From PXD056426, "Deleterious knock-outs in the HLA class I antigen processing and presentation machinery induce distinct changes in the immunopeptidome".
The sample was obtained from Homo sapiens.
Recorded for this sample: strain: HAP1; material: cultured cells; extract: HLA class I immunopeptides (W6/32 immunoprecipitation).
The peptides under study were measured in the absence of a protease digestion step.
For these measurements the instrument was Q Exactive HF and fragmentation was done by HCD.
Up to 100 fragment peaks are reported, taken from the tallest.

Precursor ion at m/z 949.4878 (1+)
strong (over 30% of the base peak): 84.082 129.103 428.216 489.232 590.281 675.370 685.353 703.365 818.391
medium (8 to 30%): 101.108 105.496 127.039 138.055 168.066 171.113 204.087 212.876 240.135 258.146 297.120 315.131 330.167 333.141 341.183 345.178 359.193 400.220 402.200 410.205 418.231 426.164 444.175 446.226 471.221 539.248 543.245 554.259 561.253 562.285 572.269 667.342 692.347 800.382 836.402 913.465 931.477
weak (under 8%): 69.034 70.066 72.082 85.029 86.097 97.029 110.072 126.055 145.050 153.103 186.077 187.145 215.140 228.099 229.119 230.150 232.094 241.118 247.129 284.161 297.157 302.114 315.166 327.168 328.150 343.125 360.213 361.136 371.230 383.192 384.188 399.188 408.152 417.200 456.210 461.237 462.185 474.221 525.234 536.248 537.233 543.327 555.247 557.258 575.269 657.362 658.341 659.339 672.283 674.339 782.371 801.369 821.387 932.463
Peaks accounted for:
247.13  y2+
360.21  y3+
692.35  y7+
821.39  y8+
258.15  b2+
345.18  b3+
402.20  b4+
489.23  b5+
590.28  b6+
703.37  b7+
818.39  b8+
229.12  y2-H2O+
674.34  y7-H2O+
384.19  b4-H2O+
471.22  b5-H2O+
572.27  b6-H2O+
685.35  b7-H2O+
800.38  b8-H2O+
801.37  b8-NH3+
101.11  a1+
230.15  a2+
461.24  a5+
562.29  a6+
675.37  a7+
931.48  p-H2O+
932.46  p-NH3+
232.09  SGS internal
330.17  TLD internal
333.14  SGST internal
359.19  GSTL internal
361.14  ESGS internal
417.20  STLD internal
84.08  imm. K-NH3
86.10  imm. L/I
Candidate: KESGSTLDL (0.99)
Mods: none | Elemental formula: C39H68N10O17 | Theoretical neutral mass: 948.4764 Da | Error: +4.4 ppm | Explained intensity: 50% | Bond coverage: 8 of 8 | Taxon: Homo sapiens | Observed mass: 948.481 Da | Order not fixed by the main ion series: none